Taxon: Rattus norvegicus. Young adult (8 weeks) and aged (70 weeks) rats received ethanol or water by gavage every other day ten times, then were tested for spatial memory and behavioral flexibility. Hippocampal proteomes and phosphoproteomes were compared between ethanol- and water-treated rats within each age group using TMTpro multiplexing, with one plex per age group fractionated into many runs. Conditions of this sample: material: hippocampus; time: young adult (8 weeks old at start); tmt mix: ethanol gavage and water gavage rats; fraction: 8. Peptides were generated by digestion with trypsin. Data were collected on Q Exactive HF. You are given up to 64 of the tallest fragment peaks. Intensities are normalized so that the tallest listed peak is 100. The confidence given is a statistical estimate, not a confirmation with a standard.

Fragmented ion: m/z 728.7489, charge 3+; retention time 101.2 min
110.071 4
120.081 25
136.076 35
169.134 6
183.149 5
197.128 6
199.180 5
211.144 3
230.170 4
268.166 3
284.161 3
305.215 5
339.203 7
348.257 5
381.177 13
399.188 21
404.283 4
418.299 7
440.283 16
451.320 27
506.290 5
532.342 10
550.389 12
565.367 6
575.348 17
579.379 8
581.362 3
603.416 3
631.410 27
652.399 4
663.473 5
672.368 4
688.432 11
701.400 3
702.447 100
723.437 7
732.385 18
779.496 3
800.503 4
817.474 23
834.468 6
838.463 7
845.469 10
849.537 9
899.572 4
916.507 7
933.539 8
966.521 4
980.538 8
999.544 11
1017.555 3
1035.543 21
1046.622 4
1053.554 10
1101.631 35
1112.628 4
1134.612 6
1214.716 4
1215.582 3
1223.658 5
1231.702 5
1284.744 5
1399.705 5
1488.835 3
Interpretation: no reliable match
Precursor neutral mass: 2183.225 Da